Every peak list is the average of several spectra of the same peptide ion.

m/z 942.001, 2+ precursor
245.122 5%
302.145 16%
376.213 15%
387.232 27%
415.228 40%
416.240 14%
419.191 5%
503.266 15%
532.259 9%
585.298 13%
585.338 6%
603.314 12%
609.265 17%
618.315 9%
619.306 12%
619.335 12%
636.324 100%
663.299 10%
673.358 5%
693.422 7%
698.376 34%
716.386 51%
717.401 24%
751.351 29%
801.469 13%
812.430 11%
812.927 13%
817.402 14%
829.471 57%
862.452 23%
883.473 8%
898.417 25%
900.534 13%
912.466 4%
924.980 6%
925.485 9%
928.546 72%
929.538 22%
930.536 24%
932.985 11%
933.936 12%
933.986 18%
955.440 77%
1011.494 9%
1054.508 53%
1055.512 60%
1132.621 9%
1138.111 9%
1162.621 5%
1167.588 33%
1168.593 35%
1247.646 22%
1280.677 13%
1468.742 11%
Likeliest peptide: PFGLSTLIVGFDPYTQK
Confidence in the match: almost certain
Modified residues: none
Elemental formula: C90H135N19O25
Monoisotopic mass: 1881.9877 Da
Matched intensity: 80%
Annotation:
| m/z | ion |
|---|---|
| 245.122 | b2 |
| 302.145 | b3 |
| 376.213 | y3 |
| 387.232 | a4 |
| 415.228 | b4 |
| 419.191 | int VGFD |
| 585.298 | b6-H2O |
| 603.314 | b6 |
| 618.315 | y5-H2O |
| 619.306 | y5-NH3 |
| 636.324 | y5 |
| 698.376 | b7-H2O |
| 716.386 | b7 |
| 717.401 | b7 13C |
| 751.351 | y6 |
| 801.469 | a8 |
| 829.471 | b8 |
| 898.417 | y7 |
| 900.534 | a9 |
| 928.546 | b9 |
| 929.538 | b9 13C |
| 930.536 | b9 13C2 |
| 932.985 | p-H2O^2+ |
| 955.440 | y8 |
| 1054.508 | y9 |
| 1055.512 | y9 13C |
| 1132.621 | b11 |
| 1167.588 | y10 |
| 1168.593 | y10 13C |
| 1247.646 | b12 |
| 1280.677 | y11 |
| 1468.742 | y13 |

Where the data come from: Source organism: Zea mays. How were the ions fragmented? By CID.